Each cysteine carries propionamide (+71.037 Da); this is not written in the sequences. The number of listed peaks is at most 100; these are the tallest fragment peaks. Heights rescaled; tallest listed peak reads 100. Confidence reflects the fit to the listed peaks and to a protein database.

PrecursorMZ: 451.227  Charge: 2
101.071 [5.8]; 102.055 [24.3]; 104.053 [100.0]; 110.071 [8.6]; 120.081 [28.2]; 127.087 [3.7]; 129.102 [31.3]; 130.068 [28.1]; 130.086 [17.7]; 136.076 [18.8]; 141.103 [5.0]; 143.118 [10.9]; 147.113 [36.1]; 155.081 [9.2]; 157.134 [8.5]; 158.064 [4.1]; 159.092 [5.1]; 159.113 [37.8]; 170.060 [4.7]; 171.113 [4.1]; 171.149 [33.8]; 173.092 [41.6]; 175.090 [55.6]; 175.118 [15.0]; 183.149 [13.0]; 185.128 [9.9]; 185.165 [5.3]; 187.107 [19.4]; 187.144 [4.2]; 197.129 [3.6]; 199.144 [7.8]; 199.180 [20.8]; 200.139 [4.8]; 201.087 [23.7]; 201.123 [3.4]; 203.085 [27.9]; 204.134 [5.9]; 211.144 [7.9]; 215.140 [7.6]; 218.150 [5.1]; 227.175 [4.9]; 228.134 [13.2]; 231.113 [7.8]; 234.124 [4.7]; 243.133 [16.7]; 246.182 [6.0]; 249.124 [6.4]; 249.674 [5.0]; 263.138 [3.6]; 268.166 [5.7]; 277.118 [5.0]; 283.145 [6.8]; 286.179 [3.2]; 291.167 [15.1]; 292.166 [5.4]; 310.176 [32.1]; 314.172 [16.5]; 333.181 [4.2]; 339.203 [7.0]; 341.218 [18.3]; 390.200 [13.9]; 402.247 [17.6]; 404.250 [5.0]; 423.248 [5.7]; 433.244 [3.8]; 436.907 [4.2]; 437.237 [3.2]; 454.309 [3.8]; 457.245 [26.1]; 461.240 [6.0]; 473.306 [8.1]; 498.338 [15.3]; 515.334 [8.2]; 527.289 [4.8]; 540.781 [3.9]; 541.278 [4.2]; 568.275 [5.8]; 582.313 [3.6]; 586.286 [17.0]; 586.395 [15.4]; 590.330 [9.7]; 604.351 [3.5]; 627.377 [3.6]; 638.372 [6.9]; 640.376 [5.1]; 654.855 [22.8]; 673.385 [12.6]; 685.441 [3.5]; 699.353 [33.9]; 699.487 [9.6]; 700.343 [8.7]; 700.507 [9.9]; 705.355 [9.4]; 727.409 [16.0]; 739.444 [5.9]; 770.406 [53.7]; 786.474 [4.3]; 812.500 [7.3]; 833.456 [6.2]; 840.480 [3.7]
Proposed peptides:
* MALEFYK (prob. 99%)
Chemical formula: C43H64N8O11S; Theoretical neutral mass: 900.4415 Da; Matched intensity: 40%; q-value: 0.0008; Precursor neutral mass: 900.439 Da; Order taken from the database: none
Peaks accounted for: 102.06 is imm E | 104.05 is imm M | 120.08 is imm F | 129.10 is y1-18 | 130.09 is y1-17 | 136.08 is imm Y | 147.11 is y1 | 175.09 is a2 | 203.09 is b2 | 292.17 is y2-18 | 310.18 is y2 | 314.17 is internal-ALE | 390.20 is internal-LEF | 457.25 is y3 | 461.24 is internal-ALEF | 568.28 is y4-18 | 586.29 is y4 | 770.41 is y6

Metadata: Peptides were generated by digestion with trypsin. Acquisition details: instrument Orbitrap Exploris 240, fragmentation HCD.